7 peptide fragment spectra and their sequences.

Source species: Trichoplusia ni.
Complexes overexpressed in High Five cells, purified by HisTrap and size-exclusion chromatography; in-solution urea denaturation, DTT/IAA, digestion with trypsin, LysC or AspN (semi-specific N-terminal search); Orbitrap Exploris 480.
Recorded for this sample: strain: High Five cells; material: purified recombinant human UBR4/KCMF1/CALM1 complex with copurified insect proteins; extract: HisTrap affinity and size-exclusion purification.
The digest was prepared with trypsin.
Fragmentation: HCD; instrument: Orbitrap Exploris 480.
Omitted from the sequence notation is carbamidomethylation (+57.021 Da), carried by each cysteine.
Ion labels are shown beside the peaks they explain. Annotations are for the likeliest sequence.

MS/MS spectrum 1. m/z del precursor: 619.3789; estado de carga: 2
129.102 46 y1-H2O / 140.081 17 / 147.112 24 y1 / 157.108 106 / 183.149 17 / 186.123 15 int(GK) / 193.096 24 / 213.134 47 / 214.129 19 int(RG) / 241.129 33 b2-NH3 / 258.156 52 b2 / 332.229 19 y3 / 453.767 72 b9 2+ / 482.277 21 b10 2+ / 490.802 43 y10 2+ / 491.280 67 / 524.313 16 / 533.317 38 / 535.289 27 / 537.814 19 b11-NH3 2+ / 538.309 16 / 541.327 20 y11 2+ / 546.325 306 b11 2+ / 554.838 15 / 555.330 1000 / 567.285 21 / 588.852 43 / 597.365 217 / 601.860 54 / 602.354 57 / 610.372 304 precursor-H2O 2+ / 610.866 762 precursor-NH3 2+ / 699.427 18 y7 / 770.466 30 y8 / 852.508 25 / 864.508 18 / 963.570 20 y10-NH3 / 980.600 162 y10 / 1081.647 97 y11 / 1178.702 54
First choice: RTPIAGGPRGKK
Assignment confidence: very strong
Theoretical neutral mass: 1236.7415 Da
Error: +1.4 ppm
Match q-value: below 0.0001
Source protein: Large ribosomal subunit protein eL33 (LOC113493012, A0A7E5VE68)

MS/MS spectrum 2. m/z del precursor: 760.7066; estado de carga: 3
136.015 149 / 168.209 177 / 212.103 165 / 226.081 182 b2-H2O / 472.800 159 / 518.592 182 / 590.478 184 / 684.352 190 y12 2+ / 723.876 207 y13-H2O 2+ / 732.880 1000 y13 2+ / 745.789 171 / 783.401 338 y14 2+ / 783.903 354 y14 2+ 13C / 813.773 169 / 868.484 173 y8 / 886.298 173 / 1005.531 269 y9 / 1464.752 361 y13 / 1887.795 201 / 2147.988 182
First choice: ENQTEITPSQFHSISSFSIK
Assignment confidence: strong
Theoretical neutral mass: 2279.1070 Da
Error: -4.0 ppm
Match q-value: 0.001
Source protein: Protein split ends isoform X1 (LOC113492996, A0A7E5VE49)

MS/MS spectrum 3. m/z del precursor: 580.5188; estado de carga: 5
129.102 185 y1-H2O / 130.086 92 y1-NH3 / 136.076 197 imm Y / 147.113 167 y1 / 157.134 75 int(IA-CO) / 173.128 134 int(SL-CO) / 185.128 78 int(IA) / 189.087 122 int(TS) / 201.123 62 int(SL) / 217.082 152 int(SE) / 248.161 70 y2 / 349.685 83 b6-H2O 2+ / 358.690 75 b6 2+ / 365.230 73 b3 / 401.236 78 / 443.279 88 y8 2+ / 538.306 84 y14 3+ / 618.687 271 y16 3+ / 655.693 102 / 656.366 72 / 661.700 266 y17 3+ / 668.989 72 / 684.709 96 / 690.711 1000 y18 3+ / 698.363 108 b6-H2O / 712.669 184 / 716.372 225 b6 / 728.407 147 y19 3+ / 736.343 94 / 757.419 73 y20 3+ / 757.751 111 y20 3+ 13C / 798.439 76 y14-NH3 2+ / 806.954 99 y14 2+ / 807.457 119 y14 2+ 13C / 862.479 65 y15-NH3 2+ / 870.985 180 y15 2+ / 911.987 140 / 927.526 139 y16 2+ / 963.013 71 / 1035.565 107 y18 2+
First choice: KHVYTSLSEIQAERELEIARSPLTK
Assignment confidence: strong
Theoretical neutral mass: 2897.5611 Da
Error: -1.2 ppm
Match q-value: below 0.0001
Source protein: Striatin-interacting protein 1 (LOC113500551, A0A7E5W910)

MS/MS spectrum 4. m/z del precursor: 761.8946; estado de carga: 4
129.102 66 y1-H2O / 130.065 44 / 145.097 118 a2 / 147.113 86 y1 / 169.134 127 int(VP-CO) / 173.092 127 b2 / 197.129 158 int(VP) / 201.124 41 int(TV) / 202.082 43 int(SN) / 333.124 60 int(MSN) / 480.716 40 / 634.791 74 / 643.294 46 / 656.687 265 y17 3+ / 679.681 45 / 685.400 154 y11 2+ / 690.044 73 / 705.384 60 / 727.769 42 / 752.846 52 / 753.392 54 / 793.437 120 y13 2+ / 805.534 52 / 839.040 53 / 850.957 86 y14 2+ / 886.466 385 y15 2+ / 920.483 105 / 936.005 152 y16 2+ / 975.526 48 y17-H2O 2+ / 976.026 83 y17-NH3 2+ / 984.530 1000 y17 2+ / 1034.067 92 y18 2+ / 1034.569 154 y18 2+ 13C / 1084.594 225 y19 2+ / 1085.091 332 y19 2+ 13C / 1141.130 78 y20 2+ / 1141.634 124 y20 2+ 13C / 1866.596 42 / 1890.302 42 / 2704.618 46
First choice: TAMSNMQITVPVADSEPRSIEINERKK
Assignment confidence: strong
Theoretical neutral mass: 3043.5431 Da
Error: +2.0 ppm
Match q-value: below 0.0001
Source protein: E3 ubiquitin-protein ligase RBBP6 isoform X1 (LOC113491973, A0A7E5V9P8)

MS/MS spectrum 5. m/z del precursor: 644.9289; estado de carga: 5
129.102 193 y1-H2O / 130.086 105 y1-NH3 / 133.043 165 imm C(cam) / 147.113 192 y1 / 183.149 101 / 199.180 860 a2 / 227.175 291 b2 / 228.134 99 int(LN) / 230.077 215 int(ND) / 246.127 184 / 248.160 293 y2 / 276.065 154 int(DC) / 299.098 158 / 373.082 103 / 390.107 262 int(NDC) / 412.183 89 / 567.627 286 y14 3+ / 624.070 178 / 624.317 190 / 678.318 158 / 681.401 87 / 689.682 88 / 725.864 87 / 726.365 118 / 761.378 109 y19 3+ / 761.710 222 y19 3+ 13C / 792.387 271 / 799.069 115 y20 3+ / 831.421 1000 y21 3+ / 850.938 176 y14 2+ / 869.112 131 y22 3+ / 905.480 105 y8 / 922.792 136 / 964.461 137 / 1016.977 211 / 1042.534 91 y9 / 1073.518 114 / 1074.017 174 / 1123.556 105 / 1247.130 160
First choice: LLNDCLPLESHLDHRLHDHMNAEIVTK
Assignment confidence: strong
Theoretical neutral mass: 3219.5917 Da
Error: +5.1 ppm
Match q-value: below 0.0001
Source protein: U5 small nuclear ribonucleoprotein 200 kDa helicase (LOC113505650, A0A7E5WTU0)

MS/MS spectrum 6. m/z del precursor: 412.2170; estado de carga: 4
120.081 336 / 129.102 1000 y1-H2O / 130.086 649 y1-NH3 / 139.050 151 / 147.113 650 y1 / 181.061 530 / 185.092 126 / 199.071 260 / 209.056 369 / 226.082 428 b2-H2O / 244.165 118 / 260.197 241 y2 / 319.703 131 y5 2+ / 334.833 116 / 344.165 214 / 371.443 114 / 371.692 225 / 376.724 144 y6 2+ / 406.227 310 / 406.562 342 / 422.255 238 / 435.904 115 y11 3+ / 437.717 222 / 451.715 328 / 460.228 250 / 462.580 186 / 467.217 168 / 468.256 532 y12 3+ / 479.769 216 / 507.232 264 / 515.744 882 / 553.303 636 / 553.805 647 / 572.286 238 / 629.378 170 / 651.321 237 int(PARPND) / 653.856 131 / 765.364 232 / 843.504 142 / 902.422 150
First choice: ENPARPNDNHQILK
Assignment confidence: strong
Theoretical neutral mass: 1644.8332 Da
Error: +3.4 ppm
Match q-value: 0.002
Source protein: Zinc finger protein 608-like isoform X1 (LOC113505134, A0A7E5WT87)

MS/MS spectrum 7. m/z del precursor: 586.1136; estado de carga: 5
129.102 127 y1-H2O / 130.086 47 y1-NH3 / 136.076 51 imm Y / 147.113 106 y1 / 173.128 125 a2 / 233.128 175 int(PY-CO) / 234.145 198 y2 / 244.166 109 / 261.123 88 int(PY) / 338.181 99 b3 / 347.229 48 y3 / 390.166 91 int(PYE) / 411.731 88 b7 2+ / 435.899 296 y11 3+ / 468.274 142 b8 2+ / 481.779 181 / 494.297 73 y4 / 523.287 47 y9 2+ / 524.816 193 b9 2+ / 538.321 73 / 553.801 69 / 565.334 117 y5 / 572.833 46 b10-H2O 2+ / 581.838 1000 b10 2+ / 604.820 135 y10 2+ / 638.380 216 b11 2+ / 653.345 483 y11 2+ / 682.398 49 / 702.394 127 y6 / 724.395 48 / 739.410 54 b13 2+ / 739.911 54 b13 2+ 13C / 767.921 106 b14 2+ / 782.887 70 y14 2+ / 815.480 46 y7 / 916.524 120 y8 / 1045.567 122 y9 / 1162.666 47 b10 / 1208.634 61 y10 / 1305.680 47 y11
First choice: SIHSQLRLINLSDGSPYETLHAFISK
Assignment confidence: very strong
Theoretical neutral mass: 2925.5349 Da
Error: -1.1 ppm
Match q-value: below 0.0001
Source protein: Dynein heavy chain, cytoplasmic (LOC113503403, A0A7E5WLB6)